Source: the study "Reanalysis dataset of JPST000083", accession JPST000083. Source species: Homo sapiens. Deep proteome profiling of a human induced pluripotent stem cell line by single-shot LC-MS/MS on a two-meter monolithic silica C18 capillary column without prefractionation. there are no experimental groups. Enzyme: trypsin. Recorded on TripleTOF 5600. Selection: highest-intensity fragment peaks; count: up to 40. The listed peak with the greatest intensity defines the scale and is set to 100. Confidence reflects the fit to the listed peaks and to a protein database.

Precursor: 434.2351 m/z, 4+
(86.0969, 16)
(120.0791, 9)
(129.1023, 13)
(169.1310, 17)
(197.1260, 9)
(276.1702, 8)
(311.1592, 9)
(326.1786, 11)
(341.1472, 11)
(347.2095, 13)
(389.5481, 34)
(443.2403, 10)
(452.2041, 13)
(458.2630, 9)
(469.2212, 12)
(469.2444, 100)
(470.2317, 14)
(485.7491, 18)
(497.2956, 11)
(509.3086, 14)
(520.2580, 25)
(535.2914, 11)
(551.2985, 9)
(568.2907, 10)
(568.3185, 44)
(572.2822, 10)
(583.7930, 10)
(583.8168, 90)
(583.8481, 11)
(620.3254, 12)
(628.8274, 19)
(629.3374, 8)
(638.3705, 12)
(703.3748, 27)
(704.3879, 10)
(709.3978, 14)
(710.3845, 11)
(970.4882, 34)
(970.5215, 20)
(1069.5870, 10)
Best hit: KNPEVPVNFAEFSKK, 0.90
Formula: C80H124N20O23 | Bond coverage: 6 of 14 | Order taken from the database: K1-E4, N8-F9, A10-E11, F12-K15
Fragment annotation:
120.0791: imm(F)
129.1023: y1-H2O+
341.1472: internal NPE
389.5481: y10+++
469.2444: b4+
485.7491: y8++
509.3086: y4+
535.2914: y9++
568.3185: b5+
583.8168: y10++
709.3978: y6+
970.4882: y8+
1069.5870: y9+